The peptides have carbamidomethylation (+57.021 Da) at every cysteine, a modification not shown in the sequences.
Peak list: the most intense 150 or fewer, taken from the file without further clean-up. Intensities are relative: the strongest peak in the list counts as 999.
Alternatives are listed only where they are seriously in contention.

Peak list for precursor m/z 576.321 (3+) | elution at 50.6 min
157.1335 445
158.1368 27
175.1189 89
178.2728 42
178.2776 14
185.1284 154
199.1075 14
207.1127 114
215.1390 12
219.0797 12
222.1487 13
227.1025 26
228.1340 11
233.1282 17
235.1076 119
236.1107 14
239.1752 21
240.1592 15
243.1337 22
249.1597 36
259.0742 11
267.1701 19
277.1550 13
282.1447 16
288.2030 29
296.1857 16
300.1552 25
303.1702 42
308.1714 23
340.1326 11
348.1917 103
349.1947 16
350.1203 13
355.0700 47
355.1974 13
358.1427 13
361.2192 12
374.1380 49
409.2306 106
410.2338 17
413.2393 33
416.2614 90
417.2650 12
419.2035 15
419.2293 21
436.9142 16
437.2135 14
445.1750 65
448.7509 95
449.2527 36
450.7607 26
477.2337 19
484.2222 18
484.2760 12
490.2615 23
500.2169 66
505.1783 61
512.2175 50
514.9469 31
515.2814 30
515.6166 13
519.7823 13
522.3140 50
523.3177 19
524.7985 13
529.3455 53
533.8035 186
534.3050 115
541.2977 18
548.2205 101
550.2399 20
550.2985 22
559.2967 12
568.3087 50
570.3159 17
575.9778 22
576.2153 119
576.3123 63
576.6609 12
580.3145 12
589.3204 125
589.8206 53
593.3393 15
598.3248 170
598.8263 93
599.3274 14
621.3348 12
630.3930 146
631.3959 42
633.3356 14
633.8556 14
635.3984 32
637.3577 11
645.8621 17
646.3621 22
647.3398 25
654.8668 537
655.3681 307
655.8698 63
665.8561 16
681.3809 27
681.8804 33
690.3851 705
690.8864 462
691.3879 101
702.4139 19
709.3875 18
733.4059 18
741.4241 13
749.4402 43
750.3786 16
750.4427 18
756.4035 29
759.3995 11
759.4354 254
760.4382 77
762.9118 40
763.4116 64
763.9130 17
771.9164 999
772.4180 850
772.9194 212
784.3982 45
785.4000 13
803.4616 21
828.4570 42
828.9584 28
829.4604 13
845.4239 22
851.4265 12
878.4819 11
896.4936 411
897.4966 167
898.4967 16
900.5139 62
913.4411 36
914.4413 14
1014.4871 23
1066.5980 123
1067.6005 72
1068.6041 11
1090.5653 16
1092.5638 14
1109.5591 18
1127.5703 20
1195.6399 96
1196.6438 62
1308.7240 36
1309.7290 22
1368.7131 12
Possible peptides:
* ALYALEK[+42.0106]HETIQLR (90%)
Modified residues: acetylation on K7; Intensity explained: 81%; Backbone bonds with an ion: 13 of 13; Taxon: Saccharomyces cerevisiae; Residues whose order the peaks leave open: none
Ions assigned:
157.1335: a2
158.1368: a2 13C
175.1189: y1
185.1284: b2
207.1127: int. YA-CO
215.1390: int. TI
235.1076: int. YA
236.1107: int. YA 13C
243.1337: int. LE
249.1597: int. LY-CO
277.1550: int. LY
282.1447: int. EK[+42.0106]-H2O
288.2030: y2
300.1552: int. EK[+42.0106]
308.1714: int. K[+42.0106]H
348.1917: b3
349.1947: b3 13C
413.2393: int. LEK[+42.0106]
416.2614: y3
417.2650: y3 13C
419.2035: int. EK[+42.0106]H-H2O
419.2293: b4
437.2135: int. EK[+42.0106]H
448.7509: y7++
449.2527: y7++ 13C
477.2337: int. YALE
484.2760: int. ALEK[+42.0106]
514.9469: y12+++
515.2814: y12+++ 13C
515.6166: y12+++ 13C2
524.7985: y8-H2O++
529.3455: y4
533.8035: y8++
534.3050: y8++ 13C
550.2985: int. LEK[+42.0106]H
570.3159: precursor-H2O+++
589.3204: y9-H2O++
589.8206: y9-H2O++ 13C
598.3248: y9++
598.8263: y9++ 13C
599.3274: y9++ 13C2
630.3930: y5
631.3959: y5 13C
645.8621: y10-H2O++
646.3621: y10-H2O++ 13C
647.3398: b11-H2O++
654.8668: y10++
655.3681: y10++ 13C
655.8698: y10++ 13C2
681.3809: y11-H2O++
681.8804: y11-H2O++ 13C
690.3851: y11++
690.8864: y11++ 13C
691.3879: y11++ 13C2
741.4241: y6-H2O
759.4354: y6
760.4382: y6 13C
762.9118: y12-H2O++
763.4116: y12-H2O++ 13C
763.9130: y12-H2O++ 13C2
771.9164: y12++
772.4180: y12++ 13C
772.9194: y12++ 13C2
828.4570: y13++
828.9584: y13++ 13C
829.4604: y13++ 13C2
878.4819: y7-H2O
896.4936: y7
897.4966: y7 13C
898.4967: y7 13C2
1066.5980: y8
1067.6005: y8 13C
1068.6041: y8 13C2
1195.6399: y9
1196.6438: y9 13C
1308.7240: y10
1309.7290: y10 13C

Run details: Sample organism: Saccharomyces cerevisiae. Crosslinking mass spectrometry was used to check the 3D organisation of the phosphorylated MCM2-7 double hexamer bound to Sld3-Sld7, especially the flexible Sld3/7 regions, in support of cryo-EM models. A single BS3-crosslinked preparation was digested and fractionated by size exclusion chromatography, and each fraction was analysed by LC-MS/MS, with some fractions injected twice. Conditions of this sample: run type: fraction series; material: purified MCM2-7 double hexamer-Sld3/Sld7 protein complex; treatment: BS3 crosslinking; dose: 5 mM BS3; extract: tryptic peptides, size exclusion enriched crosslinked peptides; fraction: SEC fraction 9. Proteolysis: trypsin. Mass spectrometer: Orbitrap Fusion Lumos.